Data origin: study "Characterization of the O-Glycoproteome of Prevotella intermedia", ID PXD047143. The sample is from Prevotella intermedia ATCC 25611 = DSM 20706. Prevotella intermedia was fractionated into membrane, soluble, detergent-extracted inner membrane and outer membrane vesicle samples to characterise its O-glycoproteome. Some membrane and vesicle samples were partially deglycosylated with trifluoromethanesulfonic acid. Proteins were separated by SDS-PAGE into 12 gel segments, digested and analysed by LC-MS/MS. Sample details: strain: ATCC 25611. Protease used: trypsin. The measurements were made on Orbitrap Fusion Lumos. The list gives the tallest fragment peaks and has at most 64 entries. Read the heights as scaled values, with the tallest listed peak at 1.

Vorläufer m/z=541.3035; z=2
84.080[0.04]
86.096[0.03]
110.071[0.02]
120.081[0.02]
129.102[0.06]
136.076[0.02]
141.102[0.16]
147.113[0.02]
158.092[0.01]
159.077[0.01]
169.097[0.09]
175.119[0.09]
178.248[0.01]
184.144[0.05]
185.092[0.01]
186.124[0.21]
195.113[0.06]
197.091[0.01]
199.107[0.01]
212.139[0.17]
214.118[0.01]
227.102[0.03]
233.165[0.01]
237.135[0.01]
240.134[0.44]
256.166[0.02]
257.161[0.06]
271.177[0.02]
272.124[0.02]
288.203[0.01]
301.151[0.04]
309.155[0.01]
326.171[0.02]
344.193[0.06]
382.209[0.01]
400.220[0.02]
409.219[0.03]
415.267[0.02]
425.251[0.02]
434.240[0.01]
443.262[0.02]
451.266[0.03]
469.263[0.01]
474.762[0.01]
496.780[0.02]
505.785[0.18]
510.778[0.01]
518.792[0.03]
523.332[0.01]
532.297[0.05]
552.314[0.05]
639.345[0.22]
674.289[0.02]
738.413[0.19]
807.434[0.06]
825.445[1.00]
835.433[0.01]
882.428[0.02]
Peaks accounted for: [(86.096, "immonium L/I"), (136.076, "immonium Y"), (158.092, "y1-NH3"), (175.119, "y1"), (240.134, "b2-NH3"), (257.161, "b2"), (271.177, "y2-NH3"), (288.203, "y2"), (344.193, "b3"), (415.267, "a4"), (425.251, "b4-H2O"), (434.240, "y3-NH3"), (443.262, "b4"), (451.266, "y3"), (496.780, "y8-H2O(2+)"), (505.785, "y8(2+)"), (532.297, "p-H2O(2+)"), (552.314, "y4"), (639.345, "y5"), (738.413, "y6"), (807.434, "y7-H2O"), (825.445, "y7")]
Best candidate: AK[Carbamidomethyl]SVSTYLR (prob. 75%) / something else (prob. 25%)